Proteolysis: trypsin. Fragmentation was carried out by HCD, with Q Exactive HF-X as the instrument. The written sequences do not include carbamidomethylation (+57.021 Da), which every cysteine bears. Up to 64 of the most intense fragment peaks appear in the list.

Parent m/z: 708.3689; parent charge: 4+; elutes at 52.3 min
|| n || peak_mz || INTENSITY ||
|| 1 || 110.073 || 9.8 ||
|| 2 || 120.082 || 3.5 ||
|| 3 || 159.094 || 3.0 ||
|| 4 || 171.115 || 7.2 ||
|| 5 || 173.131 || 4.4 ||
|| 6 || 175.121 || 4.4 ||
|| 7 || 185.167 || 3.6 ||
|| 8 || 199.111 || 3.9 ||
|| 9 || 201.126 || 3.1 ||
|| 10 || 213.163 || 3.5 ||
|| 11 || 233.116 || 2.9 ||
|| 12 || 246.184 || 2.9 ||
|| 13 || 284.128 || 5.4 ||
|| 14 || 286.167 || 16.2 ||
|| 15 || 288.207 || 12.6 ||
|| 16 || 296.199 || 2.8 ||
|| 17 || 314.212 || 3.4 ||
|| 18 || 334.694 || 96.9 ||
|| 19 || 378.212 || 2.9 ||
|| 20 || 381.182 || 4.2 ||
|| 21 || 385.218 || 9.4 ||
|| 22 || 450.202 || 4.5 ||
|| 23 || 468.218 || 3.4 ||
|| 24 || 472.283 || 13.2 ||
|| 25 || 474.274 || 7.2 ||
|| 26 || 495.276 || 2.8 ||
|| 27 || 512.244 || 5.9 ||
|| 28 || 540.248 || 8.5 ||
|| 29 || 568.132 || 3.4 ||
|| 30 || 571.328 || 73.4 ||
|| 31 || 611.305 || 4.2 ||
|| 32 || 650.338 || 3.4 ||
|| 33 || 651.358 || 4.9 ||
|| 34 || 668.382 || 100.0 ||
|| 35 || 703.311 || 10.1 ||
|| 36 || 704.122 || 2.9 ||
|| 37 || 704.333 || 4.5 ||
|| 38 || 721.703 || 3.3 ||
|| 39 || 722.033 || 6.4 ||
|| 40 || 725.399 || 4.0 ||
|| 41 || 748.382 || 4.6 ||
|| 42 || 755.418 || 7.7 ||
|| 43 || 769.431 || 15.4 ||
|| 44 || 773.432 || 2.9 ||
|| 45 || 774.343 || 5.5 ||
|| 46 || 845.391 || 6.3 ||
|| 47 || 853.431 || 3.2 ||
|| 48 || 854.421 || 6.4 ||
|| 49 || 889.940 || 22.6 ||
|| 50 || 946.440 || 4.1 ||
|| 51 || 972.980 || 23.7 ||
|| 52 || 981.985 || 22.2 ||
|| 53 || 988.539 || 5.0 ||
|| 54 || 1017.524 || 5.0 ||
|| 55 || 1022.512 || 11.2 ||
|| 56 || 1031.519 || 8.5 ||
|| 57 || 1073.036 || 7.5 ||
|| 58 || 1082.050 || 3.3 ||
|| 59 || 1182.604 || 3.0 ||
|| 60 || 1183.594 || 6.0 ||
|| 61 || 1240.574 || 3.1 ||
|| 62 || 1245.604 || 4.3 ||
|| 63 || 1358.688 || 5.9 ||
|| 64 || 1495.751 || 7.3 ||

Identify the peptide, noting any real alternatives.
VSDTHYAATWLLHPDAPSVTPPGEIR, 0.99

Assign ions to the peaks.
imm. H 110.07 | imm. W 159.09 | internal TP-CO 171.12 | internal VT-CO 173.13 | y_1 175.12 | internal TP 199.11 | internal VT 201.13 | b_3-H2O 284.13 | y_5++ 286.17 | y_2 288.21 | y_6++ 334.69 | internal PDAP 381.18 | y_7++ 385.22 | internal PDAPS 468.22 | y_4 474.27 | b_5 540.25 | y_5 571.33 | y_6-NH3 651.36 | y_6 668.38 | b_6 703.31 | b_20+++ 721.70 | b_20+++ isotope 722.03 | b_13++ 748.38 | y_7 769.43 | b_8 845.39 | b_15++ 854.42 | b_16++ 889.94 | b_9 946.44 | b_18-H2O++ 972.98 | b_18++ 981.99 | b_19-H2O++ 1022.51 | b_19++ 1031.52 | b_20-H2O++ 1073.04 | b_20++ 1082.05 | b_11 1245.60 | b_12 1358.69 | b_13 1495.75

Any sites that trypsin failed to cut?
The peptide contains none.

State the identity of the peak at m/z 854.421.
m/z 854.421, ion b_15++, the first 15 residues (VSDTHYAATWLLHPD), charge 2+.